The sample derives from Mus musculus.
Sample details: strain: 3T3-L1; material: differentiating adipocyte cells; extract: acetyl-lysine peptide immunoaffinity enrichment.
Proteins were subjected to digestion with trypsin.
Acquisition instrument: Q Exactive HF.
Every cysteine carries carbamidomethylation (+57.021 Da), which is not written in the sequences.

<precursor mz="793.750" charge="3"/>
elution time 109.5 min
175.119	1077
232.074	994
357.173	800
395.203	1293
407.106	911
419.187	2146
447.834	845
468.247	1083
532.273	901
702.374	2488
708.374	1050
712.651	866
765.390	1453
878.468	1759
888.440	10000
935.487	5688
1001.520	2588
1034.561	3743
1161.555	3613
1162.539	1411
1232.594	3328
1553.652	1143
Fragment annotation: 175.12 is y1, 419.19 is y3, 532.27 is y4, 702.37 is y5, 888.44 is y7, 1001.52 is y8, 1161.56 is y9, 1232.59 is y10, 395.20 is b4, 708.37 is b7, 765.39 is b8, 878.47 is b9, 935.49 is b10, 468.25 is b10^2+, 1034.56 is b11, 232.07 is int(AC), 357.17 is int(GEK[+42.0106])
Proposed sequence: VSHALAEGLGVIACIGEK[+42.0106]LDER, probability 99%
Mods: acetylation on K18; Elemental formula: C102H171N29O34S; Intensity explained: 89%; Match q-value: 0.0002; Protein match: Triosephosphate isomerase (Tpi1, P17751); Organism: Mus musculus; Neutral mass: 2378.228 Da; Order not fixed by the main ion series: V1-A4, L5-E7, G16-E17, D20-E21